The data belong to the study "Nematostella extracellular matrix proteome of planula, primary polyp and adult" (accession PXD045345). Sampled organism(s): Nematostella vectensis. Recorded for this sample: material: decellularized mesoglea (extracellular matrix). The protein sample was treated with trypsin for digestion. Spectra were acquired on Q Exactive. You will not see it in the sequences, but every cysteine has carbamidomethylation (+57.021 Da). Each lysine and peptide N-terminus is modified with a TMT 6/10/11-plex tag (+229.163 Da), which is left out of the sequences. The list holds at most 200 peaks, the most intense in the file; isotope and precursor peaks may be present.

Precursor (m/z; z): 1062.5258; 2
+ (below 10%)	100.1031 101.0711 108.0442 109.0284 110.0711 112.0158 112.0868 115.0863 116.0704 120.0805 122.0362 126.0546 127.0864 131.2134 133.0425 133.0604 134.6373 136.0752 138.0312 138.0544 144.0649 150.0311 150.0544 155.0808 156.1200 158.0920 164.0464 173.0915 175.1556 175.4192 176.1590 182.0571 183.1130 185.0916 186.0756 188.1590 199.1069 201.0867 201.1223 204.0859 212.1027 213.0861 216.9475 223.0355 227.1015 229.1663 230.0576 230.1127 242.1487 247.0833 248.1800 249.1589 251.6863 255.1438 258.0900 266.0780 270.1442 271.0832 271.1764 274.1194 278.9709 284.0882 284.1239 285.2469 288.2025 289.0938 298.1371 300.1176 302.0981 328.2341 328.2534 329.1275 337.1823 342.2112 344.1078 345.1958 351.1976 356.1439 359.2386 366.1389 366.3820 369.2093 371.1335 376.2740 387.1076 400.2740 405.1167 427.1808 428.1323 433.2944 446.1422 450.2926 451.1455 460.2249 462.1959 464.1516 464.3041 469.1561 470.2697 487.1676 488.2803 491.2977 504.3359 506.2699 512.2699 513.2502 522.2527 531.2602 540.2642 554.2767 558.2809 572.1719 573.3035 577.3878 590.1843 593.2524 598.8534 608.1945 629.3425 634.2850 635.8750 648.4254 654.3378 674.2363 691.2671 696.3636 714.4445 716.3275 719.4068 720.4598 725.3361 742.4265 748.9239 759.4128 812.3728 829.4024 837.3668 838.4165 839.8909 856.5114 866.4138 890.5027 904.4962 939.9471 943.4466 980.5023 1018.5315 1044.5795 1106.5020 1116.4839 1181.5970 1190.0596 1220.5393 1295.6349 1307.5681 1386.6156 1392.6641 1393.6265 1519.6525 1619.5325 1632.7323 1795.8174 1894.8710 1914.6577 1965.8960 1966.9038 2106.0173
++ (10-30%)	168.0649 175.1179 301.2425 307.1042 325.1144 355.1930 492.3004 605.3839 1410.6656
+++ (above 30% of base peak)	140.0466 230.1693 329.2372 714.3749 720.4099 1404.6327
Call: VYIDPSNYNDPEEALR
Reliability: 0.99
Modified residues: only the fixed ones; Calculated mass: 2123.0374 Da; Cleavages seen: 14 of 15; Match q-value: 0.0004; Protein match: receptor protein-tyrosine kinase (NEMVEDRAFT_v1g234961, A7S5K8); Position in protein: 32-47; Taxon: Nematostella vectensis; Measured neutral mass: 2123.037 Da
Assigned peaks: Imm-R-NH3 112.0868; Imm-Y 136.0752; y_1-NH3 158.0920; int EA-CO 173.0915; y_1 175.1179; int PS 185.0916; int PE-CO 199.1069; int EA 201.0867; int DP 213.0861; int PE 227.1015; tag ion 230.1693; y_2-NH3 271.1764; y_2 288.2025; int DPS 300.1176; a_1 301.2425; b_1 329.2372; y_3-NH3 342.2112; int PEE 356.1439; y_3 359.2386; int PEEA 427.1808; int PSNY 462.1959; a_2 464.3041; y_4-H2O 470.2697; y_4 488.2803; b_2 492.3004; int PEEAL 540.2642; a_3 577.3878; b_3 605.3839; int PSNYND 691.2671; y_6-H2O 696.3636; y_6 714.3749; b_4 720.4099; y_7-NH3 812.3728; y_7 829.4024; b_6 904.4962; y_8 943.4466; b_7 1018.5315; y_9 1106.5020; b_8 1181.5970; y_10 1220.5393; b_9 1295.6349; y_11 1307.5681; y_12-H2O 1386.6156; b_10-H2O 1392.6641; b_10-NH3 1393.6265; y_12 1404.6327; b_10 1410.6656; y_13 1519.6525; y_14 1632.7323; y_15 1795.8174